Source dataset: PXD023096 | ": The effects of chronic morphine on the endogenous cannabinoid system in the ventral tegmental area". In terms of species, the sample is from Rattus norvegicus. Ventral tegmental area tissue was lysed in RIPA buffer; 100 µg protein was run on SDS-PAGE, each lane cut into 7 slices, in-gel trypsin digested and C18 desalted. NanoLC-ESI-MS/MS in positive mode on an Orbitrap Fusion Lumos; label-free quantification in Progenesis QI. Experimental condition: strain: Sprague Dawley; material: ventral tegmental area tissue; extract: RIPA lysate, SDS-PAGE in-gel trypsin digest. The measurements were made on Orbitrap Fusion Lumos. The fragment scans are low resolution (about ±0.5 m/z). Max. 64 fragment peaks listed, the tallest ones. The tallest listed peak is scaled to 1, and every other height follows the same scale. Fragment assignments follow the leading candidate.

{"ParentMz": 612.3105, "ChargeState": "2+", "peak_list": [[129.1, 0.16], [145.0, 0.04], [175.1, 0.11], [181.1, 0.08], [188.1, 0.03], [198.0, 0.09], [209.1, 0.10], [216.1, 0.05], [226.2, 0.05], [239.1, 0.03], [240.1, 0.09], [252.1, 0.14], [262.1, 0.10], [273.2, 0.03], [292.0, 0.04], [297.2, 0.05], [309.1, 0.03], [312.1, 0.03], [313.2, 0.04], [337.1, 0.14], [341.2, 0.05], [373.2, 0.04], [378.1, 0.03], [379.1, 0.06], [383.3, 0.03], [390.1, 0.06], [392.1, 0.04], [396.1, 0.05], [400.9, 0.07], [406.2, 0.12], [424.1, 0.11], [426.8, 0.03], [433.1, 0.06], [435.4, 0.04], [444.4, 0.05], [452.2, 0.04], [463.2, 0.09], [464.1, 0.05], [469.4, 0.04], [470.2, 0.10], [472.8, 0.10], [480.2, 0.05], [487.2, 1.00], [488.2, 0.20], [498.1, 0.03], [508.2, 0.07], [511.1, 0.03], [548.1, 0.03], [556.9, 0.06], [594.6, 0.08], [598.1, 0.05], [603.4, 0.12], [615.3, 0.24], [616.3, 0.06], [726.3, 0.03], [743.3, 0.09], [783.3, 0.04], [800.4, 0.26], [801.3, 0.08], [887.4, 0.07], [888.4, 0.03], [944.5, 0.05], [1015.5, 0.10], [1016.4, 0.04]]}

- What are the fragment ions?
  175.1 (y(1)) | 390.1 (y(3)) | 487.2 (y(4)) | 615.3 (y(5)) | 743.3 (y(6)) | 800.4 (y(7)) | 887.4 (y(8)) | 1015.5 (y(10)) | 508.2 (y(10)²⁺) | 556.9 (y(11)²⁺) | 209.1 (b(2)) | 337.1 (b(4)) | 424.1 (b(5)) | 373.2 (y(3)-NH3) | 470.2 (y(4)-NH3) | 726.3 (y(6)-NH3) | 783.3 (y(7)-NH3) | 406.2 (b(5)-H2O) | 463.2 (b(6)-H2O) | 181.1 (a(2)) | 252.1 (a(3)) | 309.1 (a(4)) | 396.1 (a(5)) | 262.1 (y(2) or b(3)-H2O) | 472.8 (y(9)²⁺ or b(10)-H2O²⁺) | 603.4 (p-H2O²⁺) | 488.2 (y(4) M+1) | 616.3 (y(5) M+1) | 801.3 (y(7) M+1) | 888.4 (y(8) M+1) | 1016.4 (y(10) M+1)

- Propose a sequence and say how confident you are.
  1. [Gln->pyro-Glu]-QPAGSGQKPQSR: 99%

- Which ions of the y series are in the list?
  y1, y3, y4, y5, y6, y7, y8, y10 and y11.

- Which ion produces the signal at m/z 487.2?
  m/z 487.2: y(4), the last 4 residues (PQSR), charge 1+.